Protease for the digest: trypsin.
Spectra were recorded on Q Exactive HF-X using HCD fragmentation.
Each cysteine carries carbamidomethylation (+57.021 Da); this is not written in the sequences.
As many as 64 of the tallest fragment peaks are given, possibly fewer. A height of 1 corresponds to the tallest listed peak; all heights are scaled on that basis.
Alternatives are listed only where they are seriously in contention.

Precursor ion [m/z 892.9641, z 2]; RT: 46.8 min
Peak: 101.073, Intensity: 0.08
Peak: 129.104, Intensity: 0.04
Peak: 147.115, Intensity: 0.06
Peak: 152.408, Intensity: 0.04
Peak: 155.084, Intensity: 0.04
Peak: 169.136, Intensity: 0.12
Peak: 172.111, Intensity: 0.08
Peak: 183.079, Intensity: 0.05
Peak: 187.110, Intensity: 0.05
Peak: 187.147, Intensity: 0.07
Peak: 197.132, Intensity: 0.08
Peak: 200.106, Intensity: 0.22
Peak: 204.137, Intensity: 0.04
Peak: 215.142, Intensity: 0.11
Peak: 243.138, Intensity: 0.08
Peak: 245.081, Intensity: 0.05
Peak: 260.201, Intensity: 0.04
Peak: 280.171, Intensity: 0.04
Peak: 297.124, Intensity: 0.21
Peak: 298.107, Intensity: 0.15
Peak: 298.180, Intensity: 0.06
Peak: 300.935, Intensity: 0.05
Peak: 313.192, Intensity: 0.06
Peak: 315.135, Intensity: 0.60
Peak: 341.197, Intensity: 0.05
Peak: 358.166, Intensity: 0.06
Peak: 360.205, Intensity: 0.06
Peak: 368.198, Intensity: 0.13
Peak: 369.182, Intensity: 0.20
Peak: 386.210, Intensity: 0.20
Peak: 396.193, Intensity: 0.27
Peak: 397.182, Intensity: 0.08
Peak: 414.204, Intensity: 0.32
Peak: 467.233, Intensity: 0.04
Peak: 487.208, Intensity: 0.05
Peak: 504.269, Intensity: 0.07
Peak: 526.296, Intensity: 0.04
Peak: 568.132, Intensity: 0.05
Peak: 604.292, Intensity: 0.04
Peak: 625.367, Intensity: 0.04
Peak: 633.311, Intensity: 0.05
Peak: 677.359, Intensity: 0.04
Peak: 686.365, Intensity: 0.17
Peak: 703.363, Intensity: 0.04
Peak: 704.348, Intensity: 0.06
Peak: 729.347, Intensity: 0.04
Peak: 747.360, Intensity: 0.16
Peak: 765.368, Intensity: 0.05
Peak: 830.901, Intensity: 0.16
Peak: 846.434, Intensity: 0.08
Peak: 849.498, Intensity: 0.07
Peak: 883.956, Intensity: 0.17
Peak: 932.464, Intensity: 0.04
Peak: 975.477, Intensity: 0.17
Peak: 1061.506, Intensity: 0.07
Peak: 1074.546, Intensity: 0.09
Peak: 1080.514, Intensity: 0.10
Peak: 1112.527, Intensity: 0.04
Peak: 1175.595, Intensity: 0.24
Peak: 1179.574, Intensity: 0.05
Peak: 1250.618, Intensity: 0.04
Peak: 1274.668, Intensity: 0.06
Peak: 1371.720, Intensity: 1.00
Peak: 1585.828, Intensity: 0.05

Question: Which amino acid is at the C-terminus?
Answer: K (lysine).

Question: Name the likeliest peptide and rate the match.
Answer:
#1 QADVPVTVEVNEDEIK, 99%

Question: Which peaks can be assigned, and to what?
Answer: a1 = 101.073, y1-H2O = 129.104, y1 = 147.115, internal VP-CO = 169.136, a2 = 172.111, b2-NH3 = 183.079, internal VP = 197.132, b2 = 200.106, internal EI-CO = 215.142, internal EI = 243.138, internal ED = 245.081, y2 = 260.201, internal PVT-H2O = 280.171, b3-H2O = 297.124, b3-NH3 = 298.107, internal PVT = 298.180, b3 = 315.135, internal DEI = 358.166, a4 = 386.210, b4-H2O = 396.193, b4 = 414.204, internal EDEI = 487.208, y4 = 504.269, internal PVTVE = 526.296, internal PVTVEV = 625.367, y12-H2O²⁺ = 677.359, y12²⁺ = 686.365, y6-H2O = 729.347, y6 = 747.360, y7 = 846.434, p-H2O²⁺ = 883.956, y8 = 975.477, y9 = 1074.546, y10 = 1175.595, y11 = 1274.668, y12 = 1371.720, y14 = 1585.828